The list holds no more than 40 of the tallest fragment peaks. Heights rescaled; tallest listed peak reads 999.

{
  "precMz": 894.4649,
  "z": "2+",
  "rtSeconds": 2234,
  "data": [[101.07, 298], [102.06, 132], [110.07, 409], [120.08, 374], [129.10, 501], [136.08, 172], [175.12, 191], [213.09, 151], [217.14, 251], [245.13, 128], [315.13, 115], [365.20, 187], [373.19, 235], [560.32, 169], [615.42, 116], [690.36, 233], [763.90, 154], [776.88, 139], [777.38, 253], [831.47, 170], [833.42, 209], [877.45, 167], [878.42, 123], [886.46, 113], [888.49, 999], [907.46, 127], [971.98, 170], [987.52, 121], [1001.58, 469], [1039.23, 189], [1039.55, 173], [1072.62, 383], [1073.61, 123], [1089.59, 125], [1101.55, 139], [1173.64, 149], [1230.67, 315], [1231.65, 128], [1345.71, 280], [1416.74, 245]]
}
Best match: [Delta:H(2)C(2)]-TFDQVAITVADPDTIR [0.35]
Peaks accounted for: 101.07 Q immonium | 120.08 F immonium | 175.12 y1+ | 886.46 y8+ | 987.52 y9+

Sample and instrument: Sampled organism(s): Akkermansia muciniphila ATCC BAA-835. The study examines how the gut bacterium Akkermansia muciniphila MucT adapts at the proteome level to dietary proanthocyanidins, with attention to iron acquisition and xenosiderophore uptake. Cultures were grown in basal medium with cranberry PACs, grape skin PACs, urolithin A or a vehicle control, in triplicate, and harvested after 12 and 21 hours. Conditions of this sample: strain: MucT (ATCC BAA-835); material: cells; medium: basal medium; treatment: vehicle control; time: 21 h. Digestion of the proteins employed trypsin. Tandem mass spectra were obtained on Orbitrap Exploris 480 by means of HCD fragmentation.